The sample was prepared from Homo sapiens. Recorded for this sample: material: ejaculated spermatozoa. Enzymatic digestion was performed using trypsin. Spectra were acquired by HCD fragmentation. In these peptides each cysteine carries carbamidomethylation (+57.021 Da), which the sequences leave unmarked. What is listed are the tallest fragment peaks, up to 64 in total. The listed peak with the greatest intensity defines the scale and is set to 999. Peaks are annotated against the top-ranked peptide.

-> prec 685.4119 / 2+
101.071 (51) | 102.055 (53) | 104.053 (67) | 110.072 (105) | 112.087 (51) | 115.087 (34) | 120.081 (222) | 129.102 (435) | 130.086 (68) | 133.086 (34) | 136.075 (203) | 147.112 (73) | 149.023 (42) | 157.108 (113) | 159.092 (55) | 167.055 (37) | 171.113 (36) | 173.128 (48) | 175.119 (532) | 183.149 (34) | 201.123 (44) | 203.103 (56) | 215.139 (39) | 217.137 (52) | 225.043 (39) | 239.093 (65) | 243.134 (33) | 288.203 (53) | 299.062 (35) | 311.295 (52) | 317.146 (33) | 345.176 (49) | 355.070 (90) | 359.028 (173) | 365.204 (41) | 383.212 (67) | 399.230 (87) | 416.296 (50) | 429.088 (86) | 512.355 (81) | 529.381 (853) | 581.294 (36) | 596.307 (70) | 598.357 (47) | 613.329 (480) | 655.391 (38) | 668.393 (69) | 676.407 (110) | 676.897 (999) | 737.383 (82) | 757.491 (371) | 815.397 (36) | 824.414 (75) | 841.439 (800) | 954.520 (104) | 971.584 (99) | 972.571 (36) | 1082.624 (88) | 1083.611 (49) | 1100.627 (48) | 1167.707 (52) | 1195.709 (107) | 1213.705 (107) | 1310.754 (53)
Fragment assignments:
175.119  y(1)
288.203  y(2)
416.296  y(3)
529.381  y(4)
757.491  y(6)
971.584  y(8)
1100.627  y(9)
1213.705  y(10)
399.230  b(3)
613.329  b(5)
841.439  b(7)
954.520  b(8)
1082.624  b(9)
1195.709  b(10)
598.357  b(10)^2+
157.108  y(1)-18
512.355  y(4)-17
1083.611  y(9)-17
596.307  b(5)-17
824.414  b(7)-17
1167.707  a(10)
676.407  precursor-18^2+
676.897  precursor-17^2+
215.139  int(LE-28)
243.134  int(LE)
102.055  imm(E)
112.087  imm(R-17)
Best hit: RLEVDIDIKIR
Confidence: almost certain
Modifications: none | Bond coverage: 8 of 10 | Source protein: Fibrinogen alpha chain (FGA, P02671) | Location: 168-178 | Observed mass: 1368.809 Da | Residues whose order the peaks leave open: V4-D5, I6-D7